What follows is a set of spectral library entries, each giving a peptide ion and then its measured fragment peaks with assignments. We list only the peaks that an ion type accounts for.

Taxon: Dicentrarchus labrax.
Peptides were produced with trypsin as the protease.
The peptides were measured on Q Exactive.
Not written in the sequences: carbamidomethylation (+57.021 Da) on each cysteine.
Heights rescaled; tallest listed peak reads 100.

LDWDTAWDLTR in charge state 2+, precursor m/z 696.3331
158.0925 ... 2 = y1-NH3
159.0917 ... 100 = imm W
173.0921 ... 2 = int(TA)
175.1190 ... 14 = y1
199.0713 ... 3 = int(DT-H2O)
201.1232 ... 15 = a2
215.1391 ... 2 = int(LT)
217.0820 ... 3 = int(DT)
229.1182 ... 15 = b2
259.1401 ... 3 = y2-NH3
270.1084 ... 3 = int(DTA-H2O)
274.1183 ... 9 = int(DW-CO)
276.1667 ... 8 = y2
288.1190 ... 2 = int(DTA)
302.1133 ... 20 = int(DW)
330.1663 ... 2 = int(DLT)
372.2239 ... 2 = y3-NH3
373.1505 ... 2 = int(AWD)
385.1503 ... 3 = int(WDT-H2O)
389.2502 ... 26 = y3
403.1626 ... 4 = int(WDT)
415.1970 ... 3 = b3
417.1397 ... 5 = int(DWD)
504.2776 ... 23 = y4
518.1884 ... 2 = int(DWDT)
530.2266 ... 4 = b4
690.3563 ... 38 = y5
761.3937 ... 32 = y6
844.4304 ... 2 = y7-H2O
862.4414 ... 44 = y7
959.4600 ... 6 = y8-H2O
977.4683 ... 37 = y8
1145.5315 ... 2 = y9-H2O
1163.5486 ... 11 = y9
1278.5791 ... 5 = y10
1279.5781 ... 5 = y10 M+1
Confidence: near certain, 99%

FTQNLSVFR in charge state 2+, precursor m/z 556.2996
84.0451 ... 17 = imm Q-NH3
86.0971 ... 100 = imm L/I
101.0715 ... 29 = imm Q
120.0811 ... 95 = imm F
175.1190 ... 21 = y1
221.1286 ... 19 = a2
231.1133 ... 9 = b2-H2O
249.1229 ... 8 = b2
322.1869 ... 12 = y2
359.1714 ... 6 = b3-H2O
421.2563 ... 8 = y3
423.2367 ... 8 = y7-H2O 2+
508.2885 ... 35 = y4
621.3712 ... 21 = y5
735.4123 ... 33 = y6
846.4502 ... 12 = y7-NH3
863.4734 ... 19 = y7
Confidence: near certain, 99%

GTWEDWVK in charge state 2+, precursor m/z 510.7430
72.0815 ... 15 = imm V
74.0607 ... 16 = imm T
84.0449 ... 7 = imm E-H2O
84.0814 ... 17 = imm K-NH3
102.0553 ... 5 = imm E
129.1023 ... 18 = y1-H2O
130.0863 ... 22 = y1-NH3
131.0815 ... 44 = a2
141.0658 ... 7 = b2-H2O
147.1127 ... 32 = y1
159.0766 ... 24 = b2
159.0916 ... 100 = imm W
246.1809 ... 13 = y2
258.1592 ... 3 = int(WV-CO)
260.1393 ... 5 = int(TW-CO)
274.1180 ... 3 = int(DW-CO)
286.1539 ... 3 = int(WV)
288.1339 ... 5 = int(TW)
302.1135 ... 8 = int(DW)
316.1297 ... 5 = int(WE)
327.1447 ... 6 = b3-H2O
401.1821 ... 2 = int(DWV)
413.1442 ... 4 = int(WED-H2O)
423.1949 ... 11 = y6-NH3 2+
431.1556 ... 21 = int(WED)
432.2601 ... 13 = y3
501.7377 ... 4 = parent-H2O 2+
530.2241 ... 3 = int(EDWV)
547.2875 ... 16 = y4
617.2351 ... 3 = int(WEDW)
658.3175 ... 6 = y5-H2O
676.3288 ... 28 = y5
862.4072 ... 10 = y6
Confidence: near certain, 99%

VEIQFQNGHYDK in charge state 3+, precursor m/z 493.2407
102.0554 ... 32 = imm E
110.0715 ... 49 = imm H
120.0809 ... 63 = imm F
129.1024 ... 45 = y1-H2O
130.0864 ... 35 = y1-NH3
136.0757 ... 14 = imm Y
147.1125 ... 43 = y1
201.1232 ... 100 = a2
229.1180 ... 60 = b2
262.1398 ... 21 = y2
309.1297 ... 12 = int(NGH)
425.2029 ... 20 = y3
559.7538 ... 18 = y9-H2O 2+
562.2599 ... 14 = y4
619.2828 ... 16 = y5
733.3257 ... 34 = y6
844.3591 ... 16 = y7-NH3
1008.4540 ... 31 = y8
Confidence: near certain, 99%